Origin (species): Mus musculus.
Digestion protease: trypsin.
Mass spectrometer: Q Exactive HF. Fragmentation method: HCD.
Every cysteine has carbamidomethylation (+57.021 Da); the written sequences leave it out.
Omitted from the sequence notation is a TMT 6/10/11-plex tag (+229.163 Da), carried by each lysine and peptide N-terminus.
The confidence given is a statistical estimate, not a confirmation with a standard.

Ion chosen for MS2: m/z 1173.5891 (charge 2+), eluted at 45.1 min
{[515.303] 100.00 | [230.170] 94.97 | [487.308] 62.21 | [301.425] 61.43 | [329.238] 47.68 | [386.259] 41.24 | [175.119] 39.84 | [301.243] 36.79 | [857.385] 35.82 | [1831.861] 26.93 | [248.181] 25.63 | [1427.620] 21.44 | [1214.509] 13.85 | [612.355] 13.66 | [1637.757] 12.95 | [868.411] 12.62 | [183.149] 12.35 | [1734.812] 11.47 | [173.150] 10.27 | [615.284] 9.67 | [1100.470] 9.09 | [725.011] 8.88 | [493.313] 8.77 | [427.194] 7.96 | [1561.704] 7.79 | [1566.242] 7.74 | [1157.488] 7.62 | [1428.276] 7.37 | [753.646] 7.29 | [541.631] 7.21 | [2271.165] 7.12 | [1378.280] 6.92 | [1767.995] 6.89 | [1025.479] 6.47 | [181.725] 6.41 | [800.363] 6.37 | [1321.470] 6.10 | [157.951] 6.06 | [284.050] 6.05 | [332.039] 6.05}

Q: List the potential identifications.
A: VGEPPPLGGVGGGGEGGGAGGGPGDR (secure)

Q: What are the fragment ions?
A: 175.119 -> y1, 230.170 -> cleaved tag, 301.243 -> a1, 329.238 -> b1, 386.259 -> b2, 427.194 -> y4-NH3, 487.308 -> a3, 515.303 -> b3, 612.355 -> b4, 615.284 -> y7, 800.363 -> y10, 857.385 -> y11, 1100.470 -> y14, 1157.488 -> y15, 1214.509 -> y16, 1427.620 -> y19, 1637.757 -> y21, 1734.812 -> y22, 1831.861 -> y23

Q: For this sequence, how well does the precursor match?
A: theoretical_mz=1173.5854; error=+3.1 ppm.